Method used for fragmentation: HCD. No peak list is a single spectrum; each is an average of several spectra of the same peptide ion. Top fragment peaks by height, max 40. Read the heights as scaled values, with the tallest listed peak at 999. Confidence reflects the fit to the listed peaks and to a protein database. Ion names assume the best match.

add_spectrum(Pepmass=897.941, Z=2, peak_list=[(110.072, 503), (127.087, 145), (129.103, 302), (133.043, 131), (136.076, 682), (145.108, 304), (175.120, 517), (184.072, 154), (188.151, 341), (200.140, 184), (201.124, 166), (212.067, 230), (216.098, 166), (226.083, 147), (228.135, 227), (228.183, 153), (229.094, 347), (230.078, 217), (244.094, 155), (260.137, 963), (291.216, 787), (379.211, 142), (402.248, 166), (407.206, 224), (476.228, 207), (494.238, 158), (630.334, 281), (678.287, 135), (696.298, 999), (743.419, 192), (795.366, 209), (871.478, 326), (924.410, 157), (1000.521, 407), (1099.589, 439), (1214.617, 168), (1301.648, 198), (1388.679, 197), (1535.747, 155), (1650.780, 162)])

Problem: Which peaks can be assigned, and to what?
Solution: 175.12 (y1 +R), 402.25 (y3 +NI), 630.33 (y5 +NN), 743.42 (y6 +I), 871.48 (y7 +Q), 1000.52 (y8 +E), 1099.59 (y9 +V), 1214.62 (y10 +D), 1301.65 (y11 +S), 1388.68 (y12 +S), 1535.75 (y13 +F), 260.14 (b1 +[iTRAQ4plex]-D), 407.21 (b2 +F), 494.24 (b3 +S), 696.30 (b5 +SD), 795.37 (b6 +V), 924.41 (b7 +E), 476.23 (b3-H2O), 678.29 (b5-H2O), 379.21 (a2), 200.14 (internal-IN-CO), 228.14 (internal-IN), 229.09 (internal-NN), 145.11 (whole tag)

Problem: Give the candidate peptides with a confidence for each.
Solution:
1) [iTRAQ4plex]-DFSSDVEQINNNIR [near certain, 99%]

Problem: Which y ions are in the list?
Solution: y1, y3, y5, y6, y7, y8, y9, y10, y11, y12 and y13.

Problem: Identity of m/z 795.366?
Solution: The peak at m/z 795.366 is assigned to b6, which represents the first 6 residues (DFSSDV), charge 1+.

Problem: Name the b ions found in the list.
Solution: b1, b2, b3, b5, b6 and b7.